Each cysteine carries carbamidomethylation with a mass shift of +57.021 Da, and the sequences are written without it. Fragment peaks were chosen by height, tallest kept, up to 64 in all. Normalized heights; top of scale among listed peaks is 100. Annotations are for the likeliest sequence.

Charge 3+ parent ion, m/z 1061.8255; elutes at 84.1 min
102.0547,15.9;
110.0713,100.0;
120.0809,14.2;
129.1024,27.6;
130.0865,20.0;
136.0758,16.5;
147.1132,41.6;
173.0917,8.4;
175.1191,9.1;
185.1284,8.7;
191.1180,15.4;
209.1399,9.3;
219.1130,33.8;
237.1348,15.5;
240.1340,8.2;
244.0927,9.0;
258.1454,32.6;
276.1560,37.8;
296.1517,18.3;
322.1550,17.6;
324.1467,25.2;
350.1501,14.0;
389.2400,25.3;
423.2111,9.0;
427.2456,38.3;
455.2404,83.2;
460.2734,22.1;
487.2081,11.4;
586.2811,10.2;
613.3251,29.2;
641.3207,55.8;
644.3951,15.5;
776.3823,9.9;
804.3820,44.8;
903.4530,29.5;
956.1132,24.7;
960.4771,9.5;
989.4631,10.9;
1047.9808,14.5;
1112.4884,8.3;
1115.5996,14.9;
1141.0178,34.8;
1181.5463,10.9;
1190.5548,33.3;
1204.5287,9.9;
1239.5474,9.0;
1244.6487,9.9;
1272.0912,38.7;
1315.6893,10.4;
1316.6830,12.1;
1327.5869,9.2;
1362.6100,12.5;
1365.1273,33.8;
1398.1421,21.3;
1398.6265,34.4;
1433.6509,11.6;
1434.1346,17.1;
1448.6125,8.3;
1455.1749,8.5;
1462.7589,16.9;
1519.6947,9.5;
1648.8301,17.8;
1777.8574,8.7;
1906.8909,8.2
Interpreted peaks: {"147.1132": "y1 +K", "276.1560": "y2 +E", "389.2400": "y3 +L", "460.2734": "y4 +A", "644.3951": "y6 +LA", "1115.5996": "y10", "1244.6487": "y11 +E", "1315.6893": "y12 +A", "1462.7589": "y13 +F", "1648.8301": "y15 +GE", "1777.8574": "y16 +E", "1906.8909": "y17 +E", "1047.9808": "y19++ +GM", "1141.0178": "y21++ +GE", "1190.5548": "y22++ +V", "1272.0912": "y23++ +Y", "1365.1273": "y24++ +W", "1433.6509": "y25++ +H", "219.1130": "b2 +AF", "455.2404": "b4 +VH", "641.3207": "b5 +W", "804.3820": "b6 +Y", "903.4530": "b7 +V", "960.4771": "b8 +G", "1362.6100": "b24++", "1398.1421": "b25++ +A", "129.1024": "y1-H2O", "130.0865": "y1-NH3", "258.1454": "y2-H2O", "1181.5463": "y22-H2O++", "1204.5287": "b21-NH3++", "191.1180": "a2", "427.2456": "a4", "613.3251": "a5", "185.1284": "internal-LA", "209.1399": "internal-VH-CO", "237.1348": "internal-VH", "244.0927": "internal-GEG", "296.1517": "internal-HW-CO", "322.1550": "internal-WY-CO", "324.1467": "internal-HW", "350.1501": "internal-WY", "423.2111": "internal-VHW", "487.2081": "internal-HWY", "586.2811": "internal-VHWY", "102.0547": "Imm-E", "110.0713": "Imm-H", "120.0809": "Imm-F", "136.0758": "Imm-Y", "1316.6830": "y12 isotope"}
Leading candidate: AFVHWYVGEGMEEGEFAEAREDLAALEK
Estimated confidence: high
Other possibilities: none in contention
Molecular formula: C143H207N35O46S
Monoisotopic mass: 3182.4655 Da
Explained intensity: 87%
Bond coverage: 20 of 27
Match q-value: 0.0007
Order not fixed by the main ion series: A1-F2, G10-M11, G14-E15, A19-D22, L23-A24

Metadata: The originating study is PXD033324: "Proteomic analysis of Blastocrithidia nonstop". Cell pellets lysed in SDT buffer, FASP digestion with trypsin; nanoLC on C18 (100 min gradient) coupled to an Orbitrap Elite, data-dependent top 10 HCD MS/MS. Experimental condition: organism: Blastocrithidia nonstop; strain: p57; material: cells; extract: tryptic peptides (FASP). The proteins underwent trypsin digestion. Spectra were recorded on LTQ Orbitrap Elite using HCD fragmentation.